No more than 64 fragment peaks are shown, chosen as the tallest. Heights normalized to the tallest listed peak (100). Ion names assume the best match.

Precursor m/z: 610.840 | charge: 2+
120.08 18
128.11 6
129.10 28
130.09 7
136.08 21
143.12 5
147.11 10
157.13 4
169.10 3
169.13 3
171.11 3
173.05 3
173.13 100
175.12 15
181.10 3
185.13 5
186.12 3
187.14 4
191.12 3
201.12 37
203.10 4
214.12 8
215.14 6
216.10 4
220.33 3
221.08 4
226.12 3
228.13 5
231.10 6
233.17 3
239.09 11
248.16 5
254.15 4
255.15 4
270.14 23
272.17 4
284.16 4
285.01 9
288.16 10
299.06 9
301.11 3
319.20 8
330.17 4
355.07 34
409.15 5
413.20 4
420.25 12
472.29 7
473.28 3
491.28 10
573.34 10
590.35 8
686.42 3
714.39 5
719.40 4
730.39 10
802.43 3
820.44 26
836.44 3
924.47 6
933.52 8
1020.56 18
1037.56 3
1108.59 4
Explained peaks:
129.10: y_1-H2O
130.09: y_1-NH3
143.12: VA-CO internal
147.11: y_1
171.11: VA internal
173.13: a_2
187.14: IT-CO internal
201.12: b_2
203.10: TE-CO internal
215.14: IT internal
231.10: TE internal
248.16: y_2
270.14: b_3-H2O
288.16: b_3
319.20: y_3
330.17: TEV internal
420.25: y_4
473.28: y_5-H2O
491.28: y_5
590.35: y_6
719.40: y_7
802.43: y_8-H2O
820.44: y_8
933.52: y_9
1020.56: y_10
Top hit: SLSITEVATATK
Confidence in the match: high, 99%
PTMs: none | Calculated mass: 1219.6660 Da | Share of listed intensity explained: 57% | Residues whose order the peaks leave open: S1-L2

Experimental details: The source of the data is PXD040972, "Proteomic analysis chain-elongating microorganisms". Recorded for this sample: organism: Clostridium kluyveri-dominated enrichment culture; material: cell pellet; medium: mineral medium. The proteins had been digested by trypsin. Fragmentation was carried out by HCD, with Q Exactive as the instrument.